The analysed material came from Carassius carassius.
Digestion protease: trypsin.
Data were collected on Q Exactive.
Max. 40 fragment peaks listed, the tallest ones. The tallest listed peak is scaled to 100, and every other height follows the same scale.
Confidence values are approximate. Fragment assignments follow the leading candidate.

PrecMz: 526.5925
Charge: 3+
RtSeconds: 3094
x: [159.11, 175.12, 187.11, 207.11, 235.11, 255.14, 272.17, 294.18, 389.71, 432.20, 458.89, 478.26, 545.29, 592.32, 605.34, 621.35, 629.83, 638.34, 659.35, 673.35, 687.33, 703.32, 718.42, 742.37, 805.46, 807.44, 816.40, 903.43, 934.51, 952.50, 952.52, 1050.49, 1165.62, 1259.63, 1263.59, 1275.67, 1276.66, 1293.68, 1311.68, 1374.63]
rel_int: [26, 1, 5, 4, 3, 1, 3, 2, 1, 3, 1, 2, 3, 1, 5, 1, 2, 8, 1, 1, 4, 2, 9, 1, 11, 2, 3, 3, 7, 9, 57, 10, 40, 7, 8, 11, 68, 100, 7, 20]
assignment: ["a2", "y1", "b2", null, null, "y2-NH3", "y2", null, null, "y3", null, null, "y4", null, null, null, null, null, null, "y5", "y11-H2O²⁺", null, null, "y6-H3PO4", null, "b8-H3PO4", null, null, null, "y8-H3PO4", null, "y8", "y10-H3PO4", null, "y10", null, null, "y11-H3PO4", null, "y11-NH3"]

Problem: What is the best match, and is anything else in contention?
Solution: SVQGRPLS(ph)QLC(cam)PR
Confidence: 99%

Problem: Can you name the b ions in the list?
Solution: b2.

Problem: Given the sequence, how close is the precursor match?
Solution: Referenced to the computed m/z of 526.5921, the error is +0.7 ppm.

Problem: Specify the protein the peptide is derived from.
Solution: Chondroitin sulfate proteoglycan 5b isoform X1 (cspg5b, A0A6P6RIY3, Carassius auratus), residues 506 to 518.

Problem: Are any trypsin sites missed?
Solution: The peptide contains none.